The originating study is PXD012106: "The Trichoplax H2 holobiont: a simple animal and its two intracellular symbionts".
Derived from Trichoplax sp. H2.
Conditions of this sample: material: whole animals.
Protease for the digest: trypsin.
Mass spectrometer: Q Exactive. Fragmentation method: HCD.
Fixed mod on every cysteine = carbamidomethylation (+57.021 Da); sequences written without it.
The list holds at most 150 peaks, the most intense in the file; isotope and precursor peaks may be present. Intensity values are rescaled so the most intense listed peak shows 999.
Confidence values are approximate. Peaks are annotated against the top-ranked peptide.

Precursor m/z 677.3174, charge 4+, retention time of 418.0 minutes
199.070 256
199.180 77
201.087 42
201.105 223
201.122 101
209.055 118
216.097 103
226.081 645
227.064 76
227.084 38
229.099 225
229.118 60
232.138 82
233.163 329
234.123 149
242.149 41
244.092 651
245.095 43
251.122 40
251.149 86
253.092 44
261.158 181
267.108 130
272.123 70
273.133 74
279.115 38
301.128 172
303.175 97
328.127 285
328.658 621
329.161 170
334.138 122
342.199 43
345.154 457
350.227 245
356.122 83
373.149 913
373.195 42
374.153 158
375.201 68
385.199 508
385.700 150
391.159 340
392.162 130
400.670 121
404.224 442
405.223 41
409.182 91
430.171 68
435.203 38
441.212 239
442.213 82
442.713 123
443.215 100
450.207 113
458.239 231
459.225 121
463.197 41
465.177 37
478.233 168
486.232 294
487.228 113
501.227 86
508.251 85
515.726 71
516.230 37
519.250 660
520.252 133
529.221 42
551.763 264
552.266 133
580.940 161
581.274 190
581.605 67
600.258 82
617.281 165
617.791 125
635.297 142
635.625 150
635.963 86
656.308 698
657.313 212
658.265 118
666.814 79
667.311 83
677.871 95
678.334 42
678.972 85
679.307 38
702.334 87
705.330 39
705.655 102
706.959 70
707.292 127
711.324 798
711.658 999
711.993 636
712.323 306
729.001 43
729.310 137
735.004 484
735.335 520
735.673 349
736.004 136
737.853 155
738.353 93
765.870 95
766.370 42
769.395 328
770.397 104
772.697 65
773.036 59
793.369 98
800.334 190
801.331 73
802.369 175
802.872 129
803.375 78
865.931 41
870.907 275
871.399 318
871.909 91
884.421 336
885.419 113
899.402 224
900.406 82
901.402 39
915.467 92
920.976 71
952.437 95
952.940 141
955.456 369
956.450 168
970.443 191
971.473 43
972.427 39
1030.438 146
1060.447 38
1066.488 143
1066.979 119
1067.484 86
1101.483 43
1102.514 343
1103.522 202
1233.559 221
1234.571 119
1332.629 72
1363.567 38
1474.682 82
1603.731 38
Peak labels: 201.09 = internal EA | 201.11 = internal PM-CO | 201.12 = internal DL-CO | 216.10 = a2 | 226.08 = b2-H2O | 227.06 = b2-NH3 | 227.08 = b2-H2O 13C | 229.10 = internal PM | 229.12 = internal DL | 232.14 = y2 | 233.16 = internal FL-CO | 242.15 = internal AAV | 244.09 = b2 | 245.10 = b2 13C | 251.12 = y5-H2O^2 | 251.15 = internal LH | 253.09 = internal HD | 261.16 = internal FL | 267.11 = internal HE | 272.12 = internal EAA | 273.13 = internal YH-CO | 279.12 = internal MF | 301.13 = internal YH | 303.18 = y3 | 328.66 = y6^2 | 329.16 = y6^2 13C | 334.14 = internal FAD | 373.15 = b3-H2O | 374.15 = b3-H2O 13C | 375.20 = internal NFL | 385.20 = y7^2 | 385.70 = y7^2 13C | 391.16 = b3 | 392.16 = internal PMY | 404.22 = y4 | 405.22 = y4 13C | 409.18 = internal HEAA | 430.17 = internal YHE | 442.71 = y8^2 | 443.22 = y8^2 13C | 463.20 = internal APMY | 465.18 = internal MFAD | 478.23 = y9^2 | 486.23 = b4-H2O | 519.25 = y5 | 520.25 = y5 13C | 529.22 = internal PMYH | 551.76 = y10^2 | 552.27 = y10^2 13C | 580.94 = y16^3 | 581.27 = y16^3 13C | 581.61 = y16^3 13C2 | 617.28 = y11^2 | 635.30 = y17^3 | 656.31 = y6 | 657.31 = y6 13C | 658.27 = internal PMYHE | 666.81 = y12^2 | 667.31 = y12^2 13C | 678.97 = y18^3 | 679.31 = y18^3 13C | 702.33 = y13^2 | 711.32 = y19^3 | 711.66 = y19^3 13C | 711.99 = y19^3 13C2 | 712.32 = y19^3 13C3 | 735.00 = y20^3 | 735.34 = y20^3 13C | 735.67 = y20^3 13C2 | 736.00 = y20^3 13C3 | 737.85 = y14^2 | 738.35 = y14^2 13C | 769.40 = y7 | 770.40 = y7 13C | 772.70 = y21^3 | 773.04 = y21^3 13C | 793.37 = y15-H2O^2 | 802.37 = y15^2 | 802.87 = y15^2 13C | 803.38 = y15^2 13C2 | 870.91 = y16^2 | 884.42 = y8 | 885.42 = y8 13C | 952.44 = y17^2 | 952.94 = y17^2 13C | 955.46 = y9 | 1066.49 = y19^2 | 1102.51 = y10 | 1103.52 = y10 13C | 1233.56 = y11 | 1234.57 = y11 13C | 1332.63 = y12 | 1474.68 = y14 | 1603.73 = y15
Sequence: ENFLAPMYHEAAVMFADLHDTAGR
Posterior probability: 0.99
PTMs: none
Elemental formula: C120H176N32O36S2
Theoretical neutral mass: 2705.2366 Da
Error: +1.4 ppm
Matched intensity: 75%
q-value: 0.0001
Protein match: Acetyl-CoA carboxylase (TRIADDRAFT_22916, B3RSH2)
Residues: 2054-2077